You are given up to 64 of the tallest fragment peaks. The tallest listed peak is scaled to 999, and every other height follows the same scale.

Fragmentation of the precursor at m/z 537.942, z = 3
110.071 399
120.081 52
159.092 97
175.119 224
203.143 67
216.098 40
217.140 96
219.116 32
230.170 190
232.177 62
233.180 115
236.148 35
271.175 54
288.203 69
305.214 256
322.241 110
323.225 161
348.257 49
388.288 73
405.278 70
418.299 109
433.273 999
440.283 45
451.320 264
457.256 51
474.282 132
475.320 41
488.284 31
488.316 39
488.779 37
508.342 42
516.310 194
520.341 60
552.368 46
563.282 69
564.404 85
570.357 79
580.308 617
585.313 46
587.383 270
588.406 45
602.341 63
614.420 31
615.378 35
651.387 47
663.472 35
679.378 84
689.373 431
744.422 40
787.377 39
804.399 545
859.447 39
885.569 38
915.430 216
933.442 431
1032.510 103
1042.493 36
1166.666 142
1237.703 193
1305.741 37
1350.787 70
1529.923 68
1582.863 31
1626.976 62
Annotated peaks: 175.119 = y1, 288.203 = y2, 474.282 = y3, 602.341 = y4, 689.373 = y5, 804.399 = y6, 933.442 = y7, 1032.510 = y8, 433.273 = b1, 580.308 = b2, 679.378 = b3, 271.175 = y2-NH3, 457.256 = y3-NH3, 585.313 = y4-NH3, 787.377 = y6-NH3, 915.430 = y7-H2O, 516.310 = b2-CH4SO, 563.282 = b2-NH3, 615.378 = b3-CH4SO, 744.422 = b4-CH4SO, 859.447 = b5-CH4SO, 405.278 = a1, 651.387 = a3, 216.098 = internal SQ, 159.092 = imm(W), 305.214 = whole tag
Peptide: (tmtpro)-QM(ox)VEDSQWLR, 99%
Mods: a TMTpro tag on the N-terminus and oxidation on M2; Intensity explained: 60%; Bonds covered: 9 of 9; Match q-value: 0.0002; Source protein: Protein-tyrosine kinase 2-beta (Ptk2b, P70600); Taxon: Rattus norvegicus; Measured neutral mass: 1610.804 Da; Order not fixed by the main ion series: none

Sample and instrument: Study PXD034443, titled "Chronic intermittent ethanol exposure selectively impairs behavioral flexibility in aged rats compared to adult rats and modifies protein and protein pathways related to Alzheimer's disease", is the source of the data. Sample organism: Rattus norvegicus. The sample: material: hippocampus; time: aged (70 weeks old at start); tmt mix: ethanol gavage and water gavage rats; fraction: 16. Digestion was done with trypsin. Acquisition instrument: Q Exactive HF.